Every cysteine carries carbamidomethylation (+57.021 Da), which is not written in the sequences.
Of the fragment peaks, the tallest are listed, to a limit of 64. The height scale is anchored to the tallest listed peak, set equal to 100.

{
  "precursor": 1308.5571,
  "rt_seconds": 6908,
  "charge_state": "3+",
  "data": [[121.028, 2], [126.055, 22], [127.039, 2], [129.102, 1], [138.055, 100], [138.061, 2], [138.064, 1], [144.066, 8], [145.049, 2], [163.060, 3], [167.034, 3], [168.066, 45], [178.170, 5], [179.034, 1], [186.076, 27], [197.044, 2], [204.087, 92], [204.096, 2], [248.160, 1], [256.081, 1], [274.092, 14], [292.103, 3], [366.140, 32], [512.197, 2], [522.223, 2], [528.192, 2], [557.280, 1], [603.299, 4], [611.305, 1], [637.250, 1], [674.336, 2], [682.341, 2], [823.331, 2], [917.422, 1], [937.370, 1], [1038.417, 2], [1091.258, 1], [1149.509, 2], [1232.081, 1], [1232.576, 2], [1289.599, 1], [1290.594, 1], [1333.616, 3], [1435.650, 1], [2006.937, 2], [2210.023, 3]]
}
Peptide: AVISMLNETMNEAPEETK carrying about 1915 Da of N-glycan of unsettled composition, taking the precursor as the M+2 isotope peak 90%
Peak assignments: 138.06: HexNAc fragment | 204.09: HexNAc | 168.07: HexNAc-2H2O | 366.14: HexHexNAc | 186.08: HexNAc-H2O | 144.07: HexNAc fragment | 603.30: y5 | 1333.62: b12 | 2210.02: Y1 | 528.19: Hex2HexNAc | 2006.94: Y0 | 512.20: HexHexNAcFuc | 674.34: y6 | 1149.51: y10 | 129.10: y1-H2O | 917.42: y8 | 248.16: y2

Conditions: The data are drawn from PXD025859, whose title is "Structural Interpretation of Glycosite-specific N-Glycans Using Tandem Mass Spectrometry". Sample conditions: organism: Mus musculus; material: brain; treatment: untreated; extract: C18 desalting, MAX then HILIC glycopeptide enrichment. The protease here was trypsin. Spectra were recorded on Orbitrap Fusion Lumos using HCD fragmentation.